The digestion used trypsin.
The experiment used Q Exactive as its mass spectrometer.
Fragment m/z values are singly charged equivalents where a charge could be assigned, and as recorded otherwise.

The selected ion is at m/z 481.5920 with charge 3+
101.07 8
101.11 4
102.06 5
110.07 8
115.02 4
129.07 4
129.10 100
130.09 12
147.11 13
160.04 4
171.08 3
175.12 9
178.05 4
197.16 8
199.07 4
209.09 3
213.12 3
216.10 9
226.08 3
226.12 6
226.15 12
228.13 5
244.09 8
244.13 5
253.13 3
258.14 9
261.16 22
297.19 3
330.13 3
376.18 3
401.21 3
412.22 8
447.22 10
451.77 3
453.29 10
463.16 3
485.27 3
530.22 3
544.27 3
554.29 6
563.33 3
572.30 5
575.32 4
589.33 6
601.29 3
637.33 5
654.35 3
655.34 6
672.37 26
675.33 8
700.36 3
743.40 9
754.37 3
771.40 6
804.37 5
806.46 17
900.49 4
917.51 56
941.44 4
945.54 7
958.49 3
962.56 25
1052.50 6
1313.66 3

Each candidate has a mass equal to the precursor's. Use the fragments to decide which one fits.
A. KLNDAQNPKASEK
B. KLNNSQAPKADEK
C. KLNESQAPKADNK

Answer C: KLNESQAPKADNK.

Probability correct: 99%
Peaks accounted for:
imm(Q)	101.07
a1	101.11
imm(E)	102.06
y1-H2O	129.10
y1-NH3	130.09
y1	147.11
y2-NH3	244.13
y2	261.16
int APK	297.19
y3	376.18
int PKAD	412.22
y4	447.22
b4	485.27
y10++	544.27
b5-H2O	554.29
b5	572.30
y5	575.32
y11++	601.29
y6-H2O	654.35
y6-NH3	655.34
y6	672.37
b6	700.36
y7	743.40
b7-NH3	754.37
b7	771.40
y9	958.49